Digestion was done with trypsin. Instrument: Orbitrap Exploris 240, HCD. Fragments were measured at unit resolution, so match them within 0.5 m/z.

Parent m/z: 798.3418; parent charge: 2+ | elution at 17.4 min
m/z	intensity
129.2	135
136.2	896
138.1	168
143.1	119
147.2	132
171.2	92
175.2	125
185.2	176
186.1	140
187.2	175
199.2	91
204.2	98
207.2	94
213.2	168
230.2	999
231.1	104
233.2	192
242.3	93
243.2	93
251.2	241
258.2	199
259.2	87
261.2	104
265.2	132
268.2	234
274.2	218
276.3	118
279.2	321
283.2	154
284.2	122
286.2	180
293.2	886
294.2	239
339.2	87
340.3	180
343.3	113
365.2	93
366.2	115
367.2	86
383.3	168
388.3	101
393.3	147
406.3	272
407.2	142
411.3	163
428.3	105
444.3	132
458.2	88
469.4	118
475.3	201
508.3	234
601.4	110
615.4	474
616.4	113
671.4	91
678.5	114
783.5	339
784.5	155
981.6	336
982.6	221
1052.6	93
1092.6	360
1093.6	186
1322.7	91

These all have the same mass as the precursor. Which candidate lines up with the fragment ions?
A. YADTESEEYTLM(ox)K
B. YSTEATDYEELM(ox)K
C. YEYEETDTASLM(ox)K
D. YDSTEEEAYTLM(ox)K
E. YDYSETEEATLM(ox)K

Best fit: D

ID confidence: high, 99%
Explained peaks: 279.2 is b2, 251.2 is a2, 508.3 is y4, 129.2 is y1-H2O, 147.2 is y1, 276.3 is y2-H2O, 366.2 is b3, 261.2 is b2-H2O, 671.4 is y5